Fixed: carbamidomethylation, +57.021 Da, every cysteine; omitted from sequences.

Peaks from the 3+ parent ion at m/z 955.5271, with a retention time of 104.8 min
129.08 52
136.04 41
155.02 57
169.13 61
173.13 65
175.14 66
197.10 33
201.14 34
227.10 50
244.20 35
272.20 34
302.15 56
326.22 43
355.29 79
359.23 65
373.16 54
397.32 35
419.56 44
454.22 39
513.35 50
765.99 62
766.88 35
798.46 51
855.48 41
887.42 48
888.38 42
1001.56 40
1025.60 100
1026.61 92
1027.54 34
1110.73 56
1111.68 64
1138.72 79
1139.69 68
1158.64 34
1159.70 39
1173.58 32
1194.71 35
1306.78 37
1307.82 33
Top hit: RVVVTATQLGIPVPGFASALSYYDALR
Reliability: probable
Elemental formula: C132H210N34O37; Theoretical neutral mass: 2863.5596 Da; Error: -0.0 ppm; Share of listed intensity explained: 41%; Bond coverage: 10 of 26; Taxon: Mycolicibacterium smegmatis
Interpreted peaks:
129.08 52 a1
136.04 41 immonium Y
155.02 57 none
169.13 61 none
173.13 65 none
175.14 66 y1
197.10 33 none
201.14 34 none
227.10 50 none
244.20 35 none
272.20 34 none
302.15 56 none
326.22 43 none
355.29 79 b3
359.23 65 y3
373.16 54 none
397.32 35 none
419.56 44 none
454.22 39 b4
513.35 50 b10(2+)
765.99 62 y14(2+)
766.88 35 none
798.46 51 none
855.48 41 b8
887.42 48 y7
888.38 42 none
1001.56 40 none
1025.60 100 b10
1026.61 92 none
1027.54 34 none
1110.73 56 none
1111.68 64 none
1138.72 79 b11
1139.69 68 b11 M+1
1158.64 34 y10
1159.70 39 none
1173.58 32 none
1194.71 35 none
1306.78 37 none
1307.82 33 none

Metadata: Species: Mycolicibacterium smegmatis. Conditions of this sample: material: whole cells; medium: Middlebrook 7H9; time: mid-exponential phase (OD600 0.8); genotype: nagA deletion mutant. enzyme=trypsin. The data come from Orbitrap Fusion. Low-resolution MS/MS; allow 0.5 m/z on fragment masses.